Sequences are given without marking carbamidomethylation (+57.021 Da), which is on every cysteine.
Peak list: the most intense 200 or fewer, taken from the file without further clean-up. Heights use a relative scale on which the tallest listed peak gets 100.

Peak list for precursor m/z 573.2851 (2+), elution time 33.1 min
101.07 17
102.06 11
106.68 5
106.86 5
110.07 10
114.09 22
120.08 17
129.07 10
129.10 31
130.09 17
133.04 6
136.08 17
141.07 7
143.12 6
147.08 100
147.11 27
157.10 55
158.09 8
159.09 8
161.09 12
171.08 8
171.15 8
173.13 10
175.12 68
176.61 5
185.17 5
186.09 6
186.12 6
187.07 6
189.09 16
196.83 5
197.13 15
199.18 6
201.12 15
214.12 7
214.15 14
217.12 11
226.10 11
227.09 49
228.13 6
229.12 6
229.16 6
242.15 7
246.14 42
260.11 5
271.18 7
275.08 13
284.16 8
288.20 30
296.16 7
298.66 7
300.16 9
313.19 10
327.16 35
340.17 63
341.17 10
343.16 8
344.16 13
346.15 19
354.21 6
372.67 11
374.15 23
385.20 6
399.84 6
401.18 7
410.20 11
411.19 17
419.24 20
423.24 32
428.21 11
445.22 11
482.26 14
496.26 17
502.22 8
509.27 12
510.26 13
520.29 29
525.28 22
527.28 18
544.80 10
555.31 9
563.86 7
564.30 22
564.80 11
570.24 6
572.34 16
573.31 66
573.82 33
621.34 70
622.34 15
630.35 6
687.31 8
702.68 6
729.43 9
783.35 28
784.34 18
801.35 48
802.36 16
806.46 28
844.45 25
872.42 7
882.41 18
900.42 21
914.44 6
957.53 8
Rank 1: QLADVCGGVVGA - secure
Modifications: only the fixed ones | Formula: C47H80N14O17S | Precursor error: +0.9 ppm | Share of listed intensity explained: 29% | Bond coverage: 8 of 11 | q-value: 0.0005 | Specificity: one end was not made by the enzyme | Residues whose order the peaks leave open: Q1-L2, G11-A12
Identified fragments: 101.07 [a1+], 129.07 [y2-H2O+], 133.04 [Imm-C(cam)], 147.08 [y2+], 214.12 [int GGV], 214.15 [a2+], 228.13 [y3-H2O+], 242.15 [b2+], 246.14 [y3+], 275.08 [int CGG], 296.16 [b3-NH3+], 300.16 [int LAD], 313.19 [b3+], 374.15 [int VCGG], 410.20 [b4-H2O+], 411.19 [b4-NH3+], 428.21 [b4+], 509.27 [b5-H2O+], 510.26 [b5-NH3+], 527.28 [b5+], 687.31 [b6+], 783.35 [b8-H2O+], 784.34 [b8-NH3+], 801.35 [b8+], 802.36 [b8+ M+1], 882.41 [b9-H2O+], 900.42 [b9+]

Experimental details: The sample was digested using trypsin. Spectra were acquired by HCD fragmentation; the instrument was Q Exactive HF.